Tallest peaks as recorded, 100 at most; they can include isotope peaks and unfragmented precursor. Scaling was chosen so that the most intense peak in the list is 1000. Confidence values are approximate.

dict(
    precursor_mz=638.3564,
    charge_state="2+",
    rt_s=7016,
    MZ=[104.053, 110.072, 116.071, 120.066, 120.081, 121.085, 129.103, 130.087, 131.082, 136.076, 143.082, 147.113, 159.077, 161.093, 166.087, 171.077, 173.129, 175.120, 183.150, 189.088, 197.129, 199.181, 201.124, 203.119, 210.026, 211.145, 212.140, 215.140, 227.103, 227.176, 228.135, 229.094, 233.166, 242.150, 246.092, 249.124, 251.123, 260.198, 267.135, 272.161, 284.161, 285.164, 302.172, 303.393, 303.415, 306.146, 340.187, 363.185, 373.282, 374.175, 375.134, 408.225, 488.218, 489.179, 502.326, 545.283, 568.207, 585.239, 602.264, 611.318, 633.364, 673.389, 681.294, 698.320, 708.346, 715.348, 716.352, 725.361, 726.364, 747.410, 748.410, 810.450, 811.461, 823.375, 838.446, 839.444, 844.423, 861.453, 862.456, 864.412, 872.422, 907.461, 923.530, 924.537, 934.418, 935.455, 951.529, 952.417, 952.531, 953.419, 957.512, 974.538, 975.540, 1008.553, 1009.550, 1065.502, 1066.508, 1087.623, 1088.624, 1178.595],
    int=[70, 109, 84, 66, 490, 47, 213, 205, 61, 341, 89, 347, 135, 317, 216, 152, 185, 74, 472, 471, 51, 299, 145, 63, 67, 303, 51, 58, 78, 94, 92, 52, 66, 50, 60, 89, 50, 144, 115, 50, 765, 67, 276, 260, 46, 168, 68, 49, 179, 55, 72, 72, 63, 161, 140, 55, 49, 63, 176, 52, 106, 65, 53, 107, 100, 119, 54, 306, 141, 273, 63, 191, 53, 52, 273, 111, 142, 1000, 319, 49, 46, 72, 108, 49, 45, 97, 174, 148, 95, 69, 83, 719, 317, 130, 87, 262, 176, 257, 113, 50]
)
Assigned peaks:
147.113 → y1 +K
260.198 → y2 +I
373.282 → y3 +L
502.326 → y4 +E
633.364 → y5 +M
747.410 → y6 +N
861.453 → y7 +N
974.538 → y8 +L
1087.623 → y9 +L
189.088 → b2 +TS
302.172 → b3 +L
129.103 → y1-H2O
130.087 → y1-NH3
844.423 → y7-NH3
957.512 → y8-NH3
171.077 → b2-H2O
284.161 → b3-H2O
161.093 → a2
374.175 → internal-MEL
375.134 → internal-NME
488.218 → internal-NMEL
489.179 → internal-NNME
104.053 → imm(M)
285.164 → b3-H2O 13C
748.410 → y6 13C
862.456 → y7 13C
975.540 → y8 13C
1088.624 → y9 13C
Peptide matches:
- TSLLNNMELIK	very strong, 99%
Modifications: none; Theoretical neutral mass: 1274.6904 Da; Mass error: +6.1 ppm; Backbone bonds with an ion: 9 of 10; Stretches of unproven order: T1-S2

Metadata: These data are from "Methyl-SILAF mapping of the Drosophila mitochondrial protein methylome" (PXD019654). Source organism: Drosophila melanogaster. Protease for the digest: trypsin. Which fragmentation method? HCD.